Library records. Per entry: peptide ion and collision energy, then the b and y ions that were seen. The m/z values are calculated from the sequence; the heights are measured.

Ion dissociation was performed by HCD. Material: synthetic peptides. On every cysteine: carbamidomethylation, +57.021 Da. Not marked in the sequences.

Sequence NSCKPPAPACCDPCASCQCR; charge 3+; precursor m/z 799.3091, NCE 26
175.119 3 y1
202.082 9 b2
362.113 12 b3
426.705 8 b8++
463.208 10 y3
519.699 91 y8++
577.213 13 y9++
623.239 15 y4
679.768 15 b12++
710.271 37 y5
737.243 14 y11++
755.350 49 b7
781.308 33 y6
821.288 63 y13++
923.440 17 b9
941.339 11 y7
953.860 38 y16++
1017.907 13 y17++
1038.391 100 y8
1097.922 13 y18++
1153.418 16 y9
1313.449 11 y10
1358.529 26 b12
1473.480 7 y11

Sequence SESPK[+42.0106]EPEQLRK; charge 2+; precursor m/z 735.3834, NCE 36
217.082 24 b2
303.214 4 y2
304.114 5 b3
416.298 3 y3
535.304 4 y8++
544.357 8 y4
583.830 48 y9++
627.346 13 y10++
673.399 2 y5
770.452 100 y6
899.495 41 y7
1069.600 20 y8
1166.653 29 y9
1253.685 7 y10

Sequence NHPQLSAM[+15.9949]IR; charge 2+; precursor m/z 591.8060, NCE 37
175.119 8 y1
252.109 100 b2
288.203 3 y2
349.162 3 b3
466.255 9 y8++
506.276 1 y4
534.785 3 y9++
593.308 9 y5
706.392 12 y6
834.450 8 y7
931.503 47 y8

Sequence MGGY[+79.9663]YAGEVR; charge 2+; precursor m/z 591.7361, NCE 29
175.119 13 y1
189.069 21 b2
246.091 19 b3
274.187 32 y2
347.680 1 y6++
403.230 6 y3
460.251 59 y4
469.194 1 y7++
489.120 25 b4
497.705 19 y8++
526.216 45 y9++
531.289 57 y5
652.184 7 b5
694.352 68 y6
723.221 4 b6
909.285 2 b8
937.382 23 y7
994.403 45 y8
1008.353 1 b9
1051.424 100 y9

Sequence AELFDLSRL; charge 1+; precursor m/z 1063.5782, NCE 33
201.087 20 b2
288.203 5 y2
314.171 29 b3
375.235 31 y3
461.239 4 b4
488.319 100 y4
576.266 24 b5
603.346 7 y5
689.350 7 b6
750.414 15 y6
776.383 2 b7
863.499 44 y7
932.484 20 b8

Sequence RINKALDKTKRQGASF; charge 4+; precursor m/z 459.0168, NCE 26
166.086 33 y1
253.118 11 y2
292.187 11 b5++
406.243 11 b7++
441.246 17 y12+++
511.791 6 y9++
512.330 11 b4
527.650 39 b14+++
556.660 100 b15+++
569.304 11 y10++
625.846 28 y11++
661.365 17 y12++

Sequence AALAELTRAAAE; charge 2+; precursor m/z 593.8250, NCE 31
143.081 27 b2
148.060 36 y1
219.098 39 y2
256.166 67 b3
290.135 3 y3
327.203 18 b4
361.172 3 y4
413.743 17 b8++
449.261 9 b9++
456.245 10 b5
484.780 2 b10++
517.273 17 y5
569.329 3 b6
618.321 60 y6
731.405 62 y7
826.478 18 b8
860.447 91 y8
897.515 18 b9
931.484 100 y9
968.552 34 b10
1039.589 9 b11
1044.568 16 y10

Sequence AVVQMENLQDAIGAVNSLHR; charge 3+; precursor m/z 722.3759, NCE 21
171.113 33 b2
270.181 29 b3
398.240 17 b4
529.280 17 b5
640.839 12 y12++
658.323 4 b6
697.381 12 y13++
754.402 25 y14++
818.924 67 y15++
853.464 12 y8
884.444 100 y16++
885.450 46 b8
948.473 71 y17++
998.007 38 y18++

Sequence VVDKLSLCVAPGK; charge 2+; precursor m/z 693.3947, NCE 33
147.113 11 y1
199.144 11 b2
204.134 14 y2
301.187 100 y3
314.171 6 b3
372.224 22 y4
442.266 5 b4
458.252 2 b8++
471.293 3 y5
536.813 9 y10++
555.350 13 b5
594.326 12 y11++
631.323 7 y6
642.382 4 b6
643.860 5 y12++
744.407 6 y7
755.466 3 b7
831.439 24 y8
915.497 4 b8
944.523 18 y9
1014.565 3 b9
1072.618 5 y10
1085.602 6 b10
1187.645 10 y11

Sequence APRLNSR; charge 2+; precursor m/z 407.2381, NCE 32
169.097 17 b2
175.119 94 y1
262.151 15 y2
323.193 13 y5++
325.198 19 b3
371.720 32 y6++
376.194 23 y3
438.282 8 b4
489.278 100 y4
552.325 28 b5
639.357 28 b6

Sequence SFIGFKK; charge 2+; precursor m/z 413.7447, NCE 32
147.113 13 y1
235.108 52 b2
275.208 38 y2
296.694 7 y5++
348.192 1 b3
370.229 5 y6++
405.213 1 b4
422.276 14 y3
479.298 96 y4
592.382 100 y5
739.450 6 y6

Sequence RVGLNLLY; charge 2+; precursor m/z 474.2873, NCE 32
182.081 35 y1
270.666 2 b5++
295.165 7 y2
313.198 3 b3
327.208 2 b6++
426.282 7 b4
540.325 75 b5
653.409 100 b6
766.493 33 b7

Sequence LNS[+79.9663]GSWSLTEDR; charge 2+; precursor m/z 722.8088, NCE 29
175.119 20 y1
228.134 26 b2
290.146 17 y2
395.133 12 b3
419.188 20 y3
520.236 58 y4
539.186 6 b5
633.320 44 y5
666.267 5 y11++
720.352 100 y6
906.432 73 y7
993.464 29 y8
1050.485 34 y9
1217.483 24 y10

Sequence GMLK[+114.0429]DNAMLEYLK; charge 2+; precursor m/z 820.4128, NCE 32
147.113 29 y1
189.069 24 b2
260.197 23 y2
302.153 8 b3
423.260 35 y3
544.291 11 b4
552.303 29 y4
665.387 27 y5
669.840 22 y10++
726.382 22 y11++
796.427 16 y6
844.398 6 b7
867.464 17 y7
981.507 41 y8
1096.534 100 y9
1217.565 6 b10
1338.672 30 y10
1451.756 8 y11